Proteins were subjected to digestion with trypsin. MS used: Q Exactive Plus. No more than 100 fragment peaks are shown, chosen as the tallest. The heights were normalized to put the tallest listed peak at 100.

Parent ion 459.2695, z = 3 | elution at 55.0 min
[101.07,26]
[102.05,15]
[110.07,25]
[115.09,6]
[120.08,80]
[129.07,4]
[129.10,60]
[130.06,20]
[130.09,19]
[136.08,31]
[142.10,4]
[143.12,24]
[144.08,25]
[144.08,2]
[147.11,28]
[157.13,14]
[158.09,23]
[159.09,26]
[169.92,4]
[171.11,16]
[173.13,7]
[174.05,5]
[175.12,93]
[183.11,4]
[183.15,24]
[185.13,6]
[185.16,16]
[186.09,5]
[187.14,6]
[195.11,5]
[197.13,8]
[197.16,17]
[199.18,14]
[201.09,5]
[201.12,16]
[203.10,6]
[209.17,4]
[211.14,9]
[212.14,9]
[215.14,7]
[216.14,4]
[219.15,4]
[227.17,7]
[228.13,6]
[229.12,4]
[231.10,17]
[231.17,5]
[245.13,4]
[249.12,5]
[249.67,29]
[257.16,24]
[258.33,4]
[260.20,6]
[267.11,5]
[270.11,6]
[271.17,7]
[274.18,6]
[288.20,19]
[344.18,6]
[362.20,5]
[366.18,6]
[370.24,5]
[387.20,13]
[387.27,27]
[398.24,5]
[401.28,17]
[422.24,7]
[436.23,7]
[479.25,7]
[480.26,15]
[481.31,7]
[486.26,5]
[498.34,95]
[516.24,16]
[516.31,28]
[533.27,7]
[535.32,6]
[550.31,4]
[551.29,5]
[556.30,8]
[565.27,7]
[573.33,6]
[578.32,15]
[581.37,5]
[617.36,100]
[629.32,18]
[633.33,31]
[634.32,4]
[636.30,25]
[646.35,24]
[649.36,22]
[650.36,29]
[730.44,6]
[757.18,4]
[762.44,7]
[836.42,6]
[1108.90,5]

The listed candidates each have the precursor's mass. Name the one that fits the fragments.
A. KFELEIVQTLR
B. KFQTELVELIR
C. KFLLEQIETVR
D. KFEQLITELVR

Result: D, KFEQLITELVR. Per candidate, the matched b and y ions number 2 for A, 4 for B, 3 for C and 8 for D.

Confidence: almost certain, 99%
Ions assigned: 101.07 is imm(Q), 102.05 is imm(E), 120.08 is imm(F), 158.09 is y1-NH3, 175.12 is y1, 257.16 is y2-NH3, 274.18 is y2, 344.18 is int ITE, 370.24 is y3-NH3, 387.20 is b3-H2O, 387.27 is y3, 486.26 is b8-H2O^2, 516.24 is b4-NH3, 516.31 is y4, 533.27 is b4, 617.36 is y5, 629.32 is b5-NH3, 646.35 is b5, 730.44 is y6
Further peaks fit a co-eluting peptide: LVEHVALIPILR, 3+, precursor 458.29. Ions: 288.20 is y2, 401.28 is y3, 479.25 is b4, 498.34 is y4, 578.32 is b5, 649.36 is b6, 762.44 is b7